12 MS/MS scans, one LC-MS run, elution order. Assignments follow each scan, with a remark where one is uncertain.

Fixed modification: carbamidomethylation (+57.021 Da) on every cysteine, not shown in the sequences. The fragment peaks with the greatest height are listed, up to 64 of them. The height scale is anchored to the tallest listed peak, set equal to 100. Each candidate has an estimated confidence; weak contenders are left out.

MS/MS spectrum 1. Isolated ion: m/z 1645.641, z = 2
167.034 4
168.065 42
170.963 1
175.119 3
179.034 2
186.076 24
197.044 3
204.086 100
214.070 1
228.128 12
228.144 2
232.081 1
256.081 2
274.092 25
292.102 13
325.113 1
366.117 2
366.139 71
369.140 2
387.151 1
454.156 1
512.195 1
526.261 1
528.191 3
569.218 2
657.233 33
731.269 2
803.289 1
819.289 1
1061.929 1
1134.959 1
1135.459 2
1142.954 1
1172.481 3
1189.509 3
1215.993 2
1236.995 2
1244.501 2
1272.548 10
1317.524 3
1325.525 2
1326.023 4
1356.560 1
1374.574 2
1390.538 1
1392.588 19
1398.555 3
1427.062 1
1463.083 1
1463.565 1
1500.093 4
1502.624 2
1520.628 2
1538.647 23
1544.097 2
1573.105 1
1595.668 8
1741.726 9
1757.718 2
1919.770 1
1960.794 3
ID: EEQYN(HexNAc5Hex4Fuc1NeuAc1)STYR
Confidence: 0.90
Identified fragments:
| m/z | ion |
|---|---|
| 204.086 | HexNAc |
| 366.139 | HexHexNAc |
| 168.065 | HexNAc-2H2O |
| 657.233 | HexHexNAcNeuAc |
| 274.092 | NeuAc-H2O |
| 186.076 | HexNAc-H2O |
| 1538.647 | Y1+Fuc |
| 1392.588 | Y1 |
| 292.102 | NeuAc |
| 1741.726 | Y2+Fuc |
| 1595.668 | Y2 |
| 528.191 | Hex2HexNAc |
| 175.119 | y1 |
| 1189.509 | Y0 |
| 369.140 | b3-H2O |
| 1757.718 | Y3 |
| 1919.770 | Y4 |
| 512.195 | HexHexNAcFuc |
| 387.151 | b3 |
| 526.261 | y4 |

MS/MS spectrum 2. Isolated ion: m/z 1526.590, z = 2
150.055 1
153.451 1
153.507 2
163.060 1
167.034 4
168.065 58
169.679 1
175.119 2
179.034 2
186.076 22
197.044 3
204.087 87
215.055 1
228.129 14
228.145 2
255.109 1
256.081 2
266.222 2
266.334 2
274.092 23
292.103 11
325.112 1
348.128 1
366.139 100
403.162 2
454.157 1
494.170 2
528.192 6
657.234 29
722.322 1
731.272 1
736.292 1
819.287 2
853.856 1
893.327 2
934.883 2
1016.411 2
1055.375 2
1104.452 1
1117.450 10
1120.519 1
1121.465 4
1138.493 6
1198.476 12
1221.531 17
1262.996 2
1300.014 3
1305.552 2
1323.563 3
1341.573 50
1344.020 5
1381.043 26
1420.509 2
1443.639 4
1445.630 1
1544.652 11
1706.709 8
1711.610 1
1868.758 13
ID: FGCEIENN(HexNAc4Hex5NeuAc1)R
Confidence: 0.90
Identified fragments:
| m/z | ion |
|---|---|
| 366.139 | HexHexNAc |
| 204.087 | HexNAc |
| 168.065 | HexNAc-2H2O |
| 1341.573 | Y1 |
| 657.234 | HexHexNAcNeuAc |
| 274.092 | NeuAc-H2O |
| 186.076 | HexNAc-H2O |
| 1868.758 | Y4 |
| 292.103 | NeuAc |
| 1544.652 | Y2 |
| 1706.709 | Y3 |
| 1138.493 | Y0 |
| 528.192 | Hex2HexNAc |
| 175.119 | y1 |
| 403.162 | internal CEI |
| 934.883 | Y4²⁺ |
| 494.170 | b4 |
| 853.856 | Y3²⁺ |
| 736.292 | b6 |

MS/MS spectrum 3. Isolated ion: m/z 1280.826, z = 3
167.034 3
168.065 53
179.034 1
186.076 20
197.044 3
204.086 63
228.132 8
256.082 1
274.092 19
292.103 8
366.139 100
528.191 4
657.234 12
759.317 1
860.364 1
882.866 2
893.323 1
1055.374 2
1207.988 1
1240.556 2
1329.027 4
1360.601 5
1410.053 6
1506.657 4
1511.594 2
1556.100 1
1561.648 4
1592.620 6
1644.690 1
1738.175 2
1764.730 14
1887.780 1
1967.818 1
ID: no confident match

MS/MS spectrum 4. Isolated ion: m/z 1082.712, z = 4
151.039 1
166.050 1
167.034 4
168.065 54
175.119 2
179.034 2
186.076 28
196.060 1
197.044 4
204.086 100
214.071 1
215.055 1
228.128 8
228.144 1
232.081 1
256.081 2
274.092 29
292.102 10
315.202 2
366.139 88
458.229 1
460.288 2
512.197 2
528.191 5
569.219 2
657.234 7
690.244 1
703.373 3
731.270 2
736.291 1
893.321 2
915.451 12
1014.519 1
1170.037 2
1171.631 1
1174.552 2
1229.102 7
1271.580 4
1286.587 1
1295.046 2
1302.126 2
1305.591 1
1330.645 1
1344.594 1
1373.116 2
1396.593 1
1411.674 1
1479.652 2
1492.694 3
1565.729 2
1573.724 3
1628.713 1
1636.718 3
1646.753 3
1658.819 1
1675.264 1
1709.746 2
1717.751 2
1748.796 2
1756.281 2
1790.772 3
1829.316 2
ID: GLTFQQNASSMCVPDQDTAIR plus an N-glycan near 1988 Da; its composition is open, taking the precursor as the M+1 isotope peak
Confidence: 0.90
Identified fragments:
| m/z | ion |
|---|---|
| 204.086 | HexNAc |
| 366.139 | HexHexNAc |
| 168.065 | HexNAc-2H2O |
| 186.076 | HexNAc-H2O |
| 915.451 | y8 |
| 528.191 | Hex2HexNAc |
| 1271.580 | Y1²⁺ |
| 1636.718 | b15 |
| 703.373 | y6 |
| 175.119 | y1 |
| 1174.552 | y10 |
| 460.288 | y4 |
| 1479.652 | y13 |
| 1373.116 | Y2²⁺ |
| 1170.037 | Y0²⁺ |
| 1014.519 | y9 |
| 458.229 | y8²⁺ |
| 1305.591 | y11 |

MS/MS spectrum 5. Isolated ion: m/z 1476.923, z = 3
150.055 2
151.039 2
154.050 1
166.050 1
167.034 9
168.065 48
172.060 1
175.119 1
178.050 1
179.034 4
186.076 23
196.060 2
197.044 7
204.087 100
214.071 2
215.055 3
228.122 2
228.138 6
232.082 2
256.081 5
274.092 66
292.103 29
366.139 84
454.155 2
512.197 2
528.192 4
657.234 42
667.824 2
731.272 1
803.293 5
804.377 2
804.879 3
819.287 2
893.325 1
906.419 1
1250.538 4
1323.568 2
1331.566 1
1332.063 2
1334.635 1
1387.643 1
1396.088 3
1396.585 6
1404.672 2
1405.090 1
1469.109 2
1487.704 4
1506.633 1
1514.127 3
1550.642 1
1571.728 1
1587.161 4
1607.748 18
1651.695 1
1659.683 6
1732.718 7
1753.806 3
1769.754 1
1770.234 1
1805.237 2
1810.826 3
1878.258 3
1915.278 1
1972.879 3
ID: not identified

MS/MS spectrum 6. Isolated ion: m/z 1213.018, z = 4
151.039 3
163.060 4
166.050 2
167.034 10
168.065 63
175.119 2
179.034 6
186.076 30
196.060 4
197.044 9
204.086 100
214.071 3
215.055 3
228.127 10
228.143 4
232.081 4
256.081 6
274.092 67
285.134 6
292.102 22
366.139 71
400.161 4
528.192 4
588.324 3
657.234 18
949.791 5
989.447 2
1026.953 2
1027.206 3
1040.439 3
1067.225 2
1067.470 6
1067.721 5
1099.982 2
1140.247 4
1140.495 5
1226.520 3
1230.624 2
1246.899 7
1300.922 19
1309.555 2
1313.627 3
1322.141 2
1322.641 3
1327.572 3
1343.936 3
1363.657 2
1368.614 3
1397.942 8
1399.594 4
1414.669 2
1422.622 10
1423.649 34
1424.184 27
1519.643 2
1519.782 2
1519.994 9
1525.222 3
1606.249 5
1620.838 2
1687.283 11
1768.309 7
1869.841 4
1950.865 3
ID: FHDVSESTHWTPFLN(HexNAc4Hex5NeuAc2)ASVHYIR picked at isotope +1
Confidence: 0.90
Identified fragments:
| m/z | ion |
|---|---|
| 204.086 | HexNAc |
| 366.139 | HexHexNAc |
| 274.092 | NeuAc-H2O |
| 168.065 | HexNAc-2H2O |
| 186.076 | HexNAc-H2O |
| 292.102 | NeuAc |
| 657.234 | HexHexNAcNeuAc |
| 1687.283 | Y4²⁺ |
| 1768.309 | Y5²⁺ |
| 285.134 | b2 |
| 1606.249 | Y3²⁺ |
| 400.161 | b3 |
| 528.192 | Hex2HexNAc |
| 1869.841 | b16 |
| 1322.641 | Y0²⁺ M+1 |
| 1327.572 | b11 |
| 1525.222 | Y2²⁺ |
| 588.324 | y4 |
| 1226.520 | b10 |
| 1040.439 | b9 |
| 175.119 | y1 |
| 1322.141 | Y0²⁺ |
| 1309.555 | b11-H2O |

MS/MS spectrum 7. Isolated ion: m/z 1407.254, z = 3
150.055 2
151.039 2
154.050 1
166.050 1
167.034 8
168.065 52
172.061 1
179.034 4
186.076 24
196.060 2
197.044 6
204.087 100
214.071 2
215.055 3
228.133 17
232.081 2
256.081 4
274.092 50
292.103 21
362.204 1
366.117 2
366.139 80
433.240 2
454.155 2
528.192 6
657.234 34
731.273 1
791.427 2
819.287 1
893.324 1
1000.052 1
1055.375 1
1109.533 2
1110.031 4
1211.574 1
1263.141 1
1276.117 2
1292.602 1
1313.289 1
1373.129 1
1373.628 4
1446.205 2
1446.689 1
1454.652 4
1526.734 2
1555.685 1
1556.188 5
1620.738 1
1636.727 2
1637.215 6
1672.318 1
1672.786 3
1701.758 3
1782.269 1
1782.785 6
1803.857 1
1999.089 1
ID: no reliable match

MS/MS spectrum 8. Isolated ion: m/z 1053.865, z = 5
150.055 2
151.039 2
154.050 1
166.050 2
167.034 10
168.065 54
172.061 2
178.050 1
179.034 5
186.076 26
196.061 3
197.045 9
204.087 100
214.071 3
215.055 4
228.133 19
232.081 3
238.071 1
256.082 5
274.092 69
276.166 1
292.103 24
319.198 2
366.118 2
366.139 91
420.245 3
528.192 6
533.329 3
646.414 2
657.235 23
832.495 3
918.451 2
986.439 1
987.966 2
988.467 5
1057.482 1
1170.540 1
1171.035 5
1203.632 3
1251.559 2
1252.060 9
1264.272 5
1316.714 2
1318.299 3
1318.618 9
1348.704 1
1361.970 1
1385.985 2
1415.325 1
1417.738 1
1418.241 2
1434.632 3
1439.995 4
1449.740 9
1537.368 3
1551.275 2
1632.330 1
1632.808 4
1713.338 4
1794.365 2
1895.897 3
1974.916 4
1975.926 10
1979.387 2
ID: M(ox)VSHHN(HexNAc5Hex6NeuAc2)LTTGATLINEQWLLTTAK
Confidence: 0.90
Identified fragments:
| m/z | ion |
|---|---|
| 204.087 | HexNAc |
| 366.139 | HexHexNAc |
| 274.092 | NeuAc-H2O |
| 168.065 | HexNAc-2H2O |
| 186.076 | HexNAc-H2O |
| 292.103 | NeuAc |
| 657.235 | HexHexNAcNeuAc |
| 228.133 | internal NL |
| 1449.740 | Y1²⁺ |
| 528.192 | Hex2HexNAc |
| 1713.338 | Y4²⁺ |
| 420.245 | y4 |
| 533.329 | y5 |
| 1203.632 | y10 |
| 832.495 | y7 |
| 1794.365 | Y5²⁺ |
| 646.414 | y6 |
| 1316.714 | y11 |
| 319.198 | y3 |
| 1551.275 | Y2²⁺ |

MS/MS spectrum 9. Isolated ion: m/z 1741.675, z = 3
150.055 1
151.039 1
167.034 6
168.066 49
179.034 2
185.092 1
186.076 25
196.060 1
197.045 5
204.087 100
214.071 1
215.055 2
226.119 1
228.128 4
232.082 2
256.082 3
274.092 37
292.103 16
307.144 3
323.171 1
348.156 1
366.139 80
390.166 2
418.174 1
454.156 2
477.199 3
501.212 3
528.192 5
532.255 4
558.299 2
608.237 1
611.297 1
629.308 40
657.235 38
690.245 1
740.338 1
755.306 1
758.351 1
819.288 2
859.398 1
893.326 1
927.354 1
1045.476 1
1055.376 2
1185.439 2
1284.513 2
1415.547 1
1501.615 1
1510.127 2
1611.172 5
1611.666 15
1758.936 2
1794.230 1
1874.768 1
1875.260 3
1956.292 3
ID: SPYEMFGDEEVMCLNGN(HexNAc4Hex5NeuAc2)WTEPPQCK
Confidence: 0.90
Identified fragments:
| m/z | ion |
|---|---|
| 204.087 | HexNAc |
| 366.139 | HexHexNAc |
| 168.066 | HexNAc-2H2O |
| 629.308 | y5 |
| 657.235 | HexHexNAcNeuAc |
| 274.092 | NeuAc-H2O |
| 186.076 | HexNAc-H2O |
| 292.103 | NeuAc |
| 1611.666 | Y1²⁺ M+1 |
| 1611.172 | Y1²⁺ |
| 528.192 | Hex2HexNAc |
| 532.255 | y4 |
| 1875.260 | Y4²⁺ M+1 |
| 307.144 | y2 |
| 477.199 | b4 |
| 390.166 | internal PYE |
| 1284.513 | b11 |
| 1185.439 | b10 |
| 755.306 | b6 |
| 758.351 | y6 |
| 859.398 | y7 |
| 740.338 | y6-H2O |
| 1874.768 | Y4²⁺ |
| 608.237 | b5 |
| 323.171 | internal PPQ |
| 418.174 | y3-NH3 |
| 927.354 | b8 |
| 226.119 | internal PQ |
| 1045.476 | y8 |
| 348.156 | b3 |
| 1415.547 | b12 |
| 185.092 | b2 |

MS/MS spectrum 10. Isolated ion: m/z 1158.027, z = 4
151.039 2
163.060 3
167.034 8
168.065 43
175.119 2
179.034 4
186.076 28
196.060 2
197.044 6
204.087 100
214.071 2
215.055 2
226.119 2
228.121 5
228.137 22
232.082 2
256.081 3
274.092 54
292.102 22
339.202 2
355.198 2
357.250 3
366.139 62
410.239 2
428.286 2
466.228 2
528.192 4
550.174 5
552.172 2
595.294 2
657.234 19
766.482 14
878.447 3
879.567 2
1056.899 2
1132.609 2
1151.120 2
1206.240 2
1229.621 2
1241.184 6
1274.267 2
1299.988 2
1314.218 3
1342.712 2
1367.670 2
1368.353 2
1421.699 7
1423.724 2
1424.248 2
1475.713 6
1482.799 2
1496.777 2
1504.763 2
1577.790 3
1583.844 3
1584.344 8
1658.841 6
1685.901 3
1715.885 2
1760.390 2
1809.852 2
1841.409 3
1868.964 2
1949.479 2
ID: IYSN(HexNAc4Hex5Fuc1NeuAc2)HSALESLALIPLQAPLK
Confidence: 0.90
Identified fragments:
| m/z | ion |
|---|---|
| 204.087 | HexNAc |
| 366.139 | HexHexNAc |
| 274.092 | NeuAc-H2O |
| 168.065 | HexNAc-2H2O |
| 186.076 | HexNAc-H2O |
| 292.102 | NeuAc |
| 657.234 | HexHexNAcNeuAc |
| 766.482 | y7 |
| 1241.184 | Y1²⁺ |
| 528.192 | Hex2HexNAc |
| 357.250 | y3 |
| 1314.218 | Y1+Fuc²⁺ |
| 1504.763 | Y4²⁺ |
| 428.286 | y4 |
| 339.202 | internal PLQ |
| 410.239 | internal PLQA |
| 1342.712 | Y2²⁺ |
| 879.567 | y8 |
| 1423.724 | Y3²⁺ |

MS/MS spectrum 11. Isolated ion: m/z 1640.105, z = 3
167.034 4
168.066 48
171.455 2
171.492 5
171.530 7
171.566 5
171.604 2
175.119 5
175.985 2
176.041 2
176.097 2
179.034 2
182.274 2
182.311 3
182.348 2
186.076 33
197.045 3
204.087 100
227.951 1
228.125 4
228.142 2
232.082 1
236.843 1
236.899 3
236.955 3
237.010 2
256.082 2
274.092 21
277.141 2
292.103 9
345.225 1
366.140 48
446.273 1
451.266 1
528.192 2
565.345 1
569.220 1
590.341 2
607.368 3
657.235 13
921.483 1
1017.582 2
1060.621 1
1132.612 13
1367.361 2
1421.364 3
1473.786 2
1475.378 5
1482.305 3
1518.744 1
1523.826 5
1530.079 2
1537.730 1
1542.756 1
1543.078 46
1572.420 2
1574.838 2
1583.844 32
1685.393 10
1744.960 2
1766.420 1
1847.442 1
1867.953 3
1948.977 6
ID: LSLHRPALEDLLLGSEAN(HexNAc5Hex4NeuAc1)LTCTLTGLR
Confidence: 0.90
Identified fragments:
| m/z | ion |
|---|---|
| 204.087 | HexNAc |
| 366.140 | HexHexNAc |
| 168.066 | HexNAc-2H2O |
| 186.076 | HexNAc-H2O |
| 1583.844 | Y1²⁺ |
| 274.092 | NeuAc-H2O |
| 657.235 | HexHexNAcNeuAc |
| 1132.612 | b10 |
| 1685.393 | Y2²⁺ |
| 292.103 | NeuAc |
| 175.119 | y1 |
| 607.368 | b5 |
| 1482.305 | Y0²⁺ |
| 528.192 | Hex2HexNAc |
| 1017.582 | b9 |
| 590.341 | b5-NH3 |
| 1744.960 | b16 |
| 921.483 | y8 |
| 1847.442 | Y4²⁺ |
| 1766.420 | Y3²⁺ |
| 345.225 | y3 |
| 446.273 | y4 |
| 451.266 | b4 |

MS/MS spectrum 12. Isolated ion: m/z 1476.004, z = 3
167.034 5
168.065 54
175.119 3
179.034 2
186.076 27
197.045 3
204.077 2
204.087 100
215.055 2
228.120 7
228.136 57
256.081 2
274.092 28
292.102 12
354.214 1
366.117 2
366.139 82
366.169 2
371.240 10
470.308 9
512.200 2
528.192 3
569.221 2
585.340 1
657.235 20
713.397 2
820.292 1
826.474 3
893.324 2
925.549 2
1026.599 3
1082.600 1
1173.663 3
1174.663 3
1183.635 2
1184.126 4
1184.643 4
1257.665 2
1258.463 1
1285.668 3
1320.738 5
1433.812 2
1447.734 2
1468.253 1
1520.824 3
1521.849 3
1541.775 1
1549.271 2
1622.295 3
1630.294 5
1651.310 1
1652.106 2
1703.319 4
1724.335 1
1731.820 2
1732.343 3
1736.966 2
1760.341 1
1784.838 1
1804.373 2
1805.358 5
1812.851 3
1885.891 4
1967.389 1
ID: no reliable match

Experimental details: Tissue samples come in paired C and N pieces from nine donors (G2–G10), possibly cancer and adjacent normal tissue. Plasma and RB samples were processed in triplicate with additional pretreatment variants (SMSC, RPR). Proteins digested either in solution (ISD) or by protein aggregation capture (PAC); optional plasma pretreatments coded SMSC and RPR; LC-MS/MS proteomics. Sample details: material: serum. The proteins were cleaved with trypsin. How were the ions fragmented? By HCD.